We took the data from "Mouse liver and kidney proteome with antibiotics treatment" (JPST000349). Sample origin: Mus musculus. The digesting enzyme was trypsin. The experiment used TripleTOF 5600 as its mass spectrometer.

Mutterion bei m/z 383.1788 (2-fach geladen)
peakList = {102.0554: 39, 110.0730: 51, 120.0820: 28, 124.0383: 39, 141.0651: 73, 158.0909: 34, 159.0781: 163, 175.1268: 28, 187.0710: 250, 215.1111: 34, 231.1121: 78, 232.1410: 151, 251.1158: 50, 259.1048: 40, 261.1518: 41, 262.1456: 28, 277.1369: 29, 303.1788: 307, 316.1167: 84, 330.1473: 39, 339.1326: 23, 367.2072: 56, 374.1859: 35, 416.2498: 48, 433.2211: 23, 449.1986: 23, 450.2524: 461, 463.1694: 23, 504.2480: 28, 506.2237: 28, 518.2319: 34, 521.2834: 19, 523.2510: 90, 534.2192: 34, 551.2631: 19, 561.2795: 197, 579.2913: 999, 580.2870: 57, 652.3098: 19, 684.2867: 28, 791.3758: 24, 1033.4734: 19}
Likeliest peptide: GEEFAGR (99%)
Elemental formula: C32H48N10O12 | Calculated monoisotopic mass: 764.3453 Da | Error: -3.0 ppm | Intensity explained: 73% | Bonds covered: 4 of 6 | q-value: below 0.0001 | Residues whose order the peaks leave open: G1-E2, G6-R7
Fragment assignments: y2 232.1410 | y3 303.1788 | y4 450.2524 | y5 579.2913 | b2 187.0710 | b3 316.1167 | b5 534.2192 | y1-NH3 158.0909 | y2-NH3 215.1111 | y4-NH3 433.2211 | y5-H2O 561.2795 | a2 159.0781 | a5 506.2237 | immonium E 102.0554 | immonium F 120.0820